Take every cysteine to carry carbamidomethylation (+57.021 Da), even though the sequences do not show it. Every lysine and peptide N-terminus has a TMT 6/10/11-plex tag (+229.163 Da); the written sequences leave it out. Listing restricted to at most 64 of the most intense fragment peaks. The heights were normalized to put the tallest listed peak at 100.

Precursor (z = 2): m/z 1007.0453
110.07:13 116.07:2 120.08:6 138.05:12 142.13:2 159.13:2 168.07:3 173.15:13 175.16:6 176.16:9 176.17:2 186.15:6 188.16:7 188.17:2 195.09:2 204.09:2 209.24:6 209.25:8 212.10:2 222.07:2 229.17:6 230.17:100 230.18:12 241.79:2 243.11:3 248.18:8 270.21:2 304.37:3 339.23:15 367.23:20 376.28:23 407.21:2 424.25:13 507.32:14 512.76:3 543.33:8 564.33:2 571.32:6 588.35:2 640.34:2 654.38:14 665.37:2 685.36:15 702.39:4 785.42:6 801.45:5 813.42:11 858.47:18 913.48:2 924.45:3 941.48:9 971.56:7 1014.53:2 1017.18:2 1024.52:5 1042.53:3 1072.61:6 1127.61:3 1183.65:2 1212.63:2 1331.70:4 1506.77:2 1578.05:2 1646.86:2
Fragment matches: 376.28 is y1, 507.32 is y2, 654.38 is y3, 801.45 is y4, 858.47 is y5, 971.56 is y6, 1072.61 is y7, 1646.86 is y12, 367.23 is b1, 424.25 is b2, 571.32 is b3, 685.36 is b4, 813.42 is b5, 941.48 is b6, 1042.53 is b7, 1212.63 is b9, 1506.77 is b11, 1183.65 is y8-NH3, 924.45 is b6-NH3, 1024.52 is b7-H2O, 512.76 is b7-H2O++, 339.23 is a1, 543.33 is a3, 785.42 is a5, 913.48 is a6, 1014.53 is a7, 243.11 is internal-NQ, 110.07 is immonium H, 120.08 is immonium F, 230.17 is whole tag
Best match: HGFNQQTLGFFMK
Estimated probability: 99%
Close rivals: n/a
Modified residues: only the fixed ones
Elemental formula: C88[13C]8H143N21[15N]2O22S
Calculated mass: 2012.0708 Da
Error: +2.6 ppm
Cleavages seen: 12 of 12
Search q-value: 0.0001
From protein: CAAX prenyl protease 1 homolog (ZMPSTE24, O75844)
Position in protein: 153-165
Taxon: Homo sapiens
Order not fixed by the main ion series: none

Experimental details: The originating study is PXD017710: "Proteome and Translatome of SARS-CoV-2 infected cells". Organism of origin: Homo sapiens. Sample conditions: run type: fraction series; material: cells; fraction: 8. The protease here was trypsin. Acquisition details: instrument Q Exactive HF, fragmentation HCD.